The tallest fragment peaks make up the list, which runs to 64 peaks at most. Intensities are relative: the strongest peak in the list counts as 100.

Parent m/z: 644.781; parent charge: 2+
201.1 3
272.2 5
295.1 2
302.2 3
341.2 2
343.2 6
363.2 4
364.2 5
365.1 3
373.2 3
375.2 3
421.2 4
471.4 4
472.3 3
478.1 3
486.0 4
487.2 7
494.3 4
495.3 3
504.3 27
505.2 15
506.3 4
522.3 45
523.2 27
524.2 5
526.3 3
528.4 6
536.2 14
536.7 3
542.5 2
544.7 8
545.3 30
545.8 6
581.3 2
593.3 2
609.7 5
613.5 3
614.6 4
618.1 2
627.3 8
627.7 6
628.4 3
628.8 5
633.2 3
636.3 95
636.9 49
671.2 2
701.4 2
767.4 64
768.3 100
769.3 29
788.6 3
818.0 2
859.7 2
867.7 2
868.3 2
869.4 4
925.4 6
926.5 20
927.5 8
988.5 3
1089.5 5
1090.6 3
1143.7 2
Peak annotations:
363.2	y3 +GMR
526.3	y4 +Y
767.4	y7 +PGS
925.4	y9 +GT
544.7	y10 2+ +Y
201.1	b2 +AE
364.2	b3 +Y
421.2	b4 +G
522.3	b5 +T
926.5	b9
504.3	b5-H2O
494.3	a5
927.5	b9 isotope
Matches:
* AEYGTPGSYGMR | confident, 99%
Modifications: none | Calculated mass: 1287.5554 Da | Intensity explained: 28% | Bond coverage: 6 of 11 | Taxon: Prymnesium parvum

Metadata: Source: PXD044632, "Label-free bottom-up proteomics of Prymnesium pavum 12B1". The sample derives from Prymnesium parvum. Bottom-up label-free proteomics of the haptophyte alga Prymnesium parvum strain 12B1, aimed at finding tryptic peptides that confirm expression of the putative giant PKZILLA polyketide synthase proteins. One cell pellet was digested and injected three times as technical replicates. Recorded for this sample: strain: 12B1; material: lyophilized cell pellet; extract: tryptic peptides (urea/SDS lysate). Proteolysis was carried out with trypsin. Mass spectrometer: Orbitrap Fusion. Fragmentation method: CID. Fragments were measured at unit resolution, so match them within 0.5 m/z.